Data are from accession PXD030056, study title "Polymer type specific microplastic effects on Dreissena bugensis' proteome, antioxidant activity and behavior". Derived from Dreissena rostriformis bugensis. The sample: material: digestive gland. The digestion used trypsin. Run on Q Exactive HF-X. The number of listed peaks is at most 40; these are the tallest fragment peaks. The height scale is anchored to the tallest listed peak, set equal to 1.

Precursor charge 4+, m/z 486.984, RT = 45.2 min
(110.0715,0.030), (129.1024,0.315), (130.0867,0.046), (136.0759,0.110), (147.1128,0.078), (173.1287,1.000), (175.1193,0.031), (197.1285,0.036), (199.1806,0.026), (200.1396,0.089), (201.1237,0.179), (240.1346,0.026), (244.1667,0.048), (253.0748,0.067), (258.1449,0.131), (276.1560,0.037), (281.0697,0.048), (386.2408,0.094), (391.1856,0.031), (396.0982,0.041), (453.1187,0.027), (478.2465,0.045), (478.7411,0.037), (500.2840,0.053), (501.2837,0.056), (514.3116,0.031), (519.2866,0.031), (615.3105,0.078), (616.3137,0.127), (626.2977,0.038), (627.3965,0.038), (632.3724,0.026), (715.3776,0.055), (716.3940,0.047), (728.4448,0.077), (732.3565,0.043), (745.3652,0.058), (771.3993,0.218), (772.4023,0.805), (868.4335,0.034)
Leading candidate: C[+39.9949]HDGSKPSQVAYLKDEK
Estimated confidence: 0.75
Alternatives: none
Assignments: 110.0715 Imm-H, 129.1024 y1-H2O, 130.0867 y1-NH3, 136.0759 Imm-Y, 147.1128 y1, 253.0748 a2, 258.1449 y2-H2O, 276.1560 y2, 281.0697 b2, 391.1856 y3, 396.0982 b3, 453.1187 b4, 519.2866 y4, 632.3724 y5